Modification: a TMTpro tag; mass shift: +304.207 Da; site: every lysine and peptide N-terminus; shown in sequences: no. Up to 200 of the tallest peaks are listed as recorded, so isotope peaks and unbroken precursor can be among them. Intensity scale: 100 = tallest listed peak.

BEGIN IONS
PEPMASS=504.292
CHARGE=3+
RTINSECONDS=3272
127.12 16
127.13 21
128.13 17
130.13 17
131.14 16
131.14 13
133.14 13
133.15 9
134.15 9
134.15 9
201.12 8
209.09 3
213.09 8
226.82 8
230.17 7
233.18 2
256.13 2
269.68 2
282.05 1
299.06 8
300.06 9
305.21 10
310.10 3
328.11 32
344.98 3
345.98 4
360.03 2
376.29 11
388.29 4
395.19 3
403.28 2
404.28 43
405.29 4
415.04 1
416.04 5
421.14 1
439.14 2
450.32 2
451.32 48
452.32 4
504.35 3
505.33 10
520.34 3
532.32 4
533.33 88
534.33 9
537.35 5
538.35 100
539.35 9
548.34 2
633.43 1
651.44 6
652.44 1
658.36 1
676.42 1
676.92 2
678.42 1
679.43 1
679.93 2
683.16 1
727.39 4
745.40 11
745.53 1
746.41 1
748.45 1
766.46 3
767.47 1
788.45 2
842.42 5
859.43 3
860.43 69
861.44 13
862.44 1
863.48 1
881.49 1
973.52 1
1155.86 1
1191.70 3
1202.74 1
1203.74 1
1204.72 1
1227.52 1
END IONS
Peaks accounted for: y1 +K 451.32 | y2 +S 538.35 | y2 2+ 269.68 | y3 +L 651.44 | y4 +D 766.46 | y5 +D 881.49 | b1 +V 404.28 | b2 +E 533.33 | b4 +PD 745.40 | b5 +D 860.43 | b6 +L 973.52 | y2-H2O 520.34 | y3-H2O 633.43 | y4-H2O 748.45 | y5-H2O 863.48 | b4-H2O 727.39 | b5-H2O 842.42 | a1 376.29 | internal LS 201.12 | internal PD 213.09 | internal PDD 328.11 | cleaved tag 305.21 | tag reporter 127.12 | tag reporter 127.13 | tag reporter 128.13 | tag reporter 130.13 | tag reporter 131.14 | tag reporter 131.14 | tag reporter 133.14 | tag reporter 133.15 | tag reporter 134.15 | tag reporter 134.15 | b1 isotope 405.29 | y1 isotope 452.32 | b2 isotope 534.33 | y2 isotope 539.35 | y3 isotope 652.44 | b4 isotope 746.41 | y4 isotope 767.47 | b5 isotope 861.44 | b5 2nd isotope 862.44
Peptide: VEPDDLSK 99%
Modified residues: only the fixed ones; Elemental formula: C54[13C]14H113N11[15N]4O22; Monoisotopic mass: 1509.8536 Da; Matched intensity: 85%; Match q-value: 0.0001; Neutral mass: 1509.854 Da

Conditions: Material from Bdellovibrio bacteriovorus HD100 was analysed. Sample details: strain: HD100 and K-12 MG1655; material: cell pellet; genotype: wild type; medium: Ca/HEPES buffer. For digestion, trypsin was used. Instrument of acquisition: Orbitrap Fusion Lumos.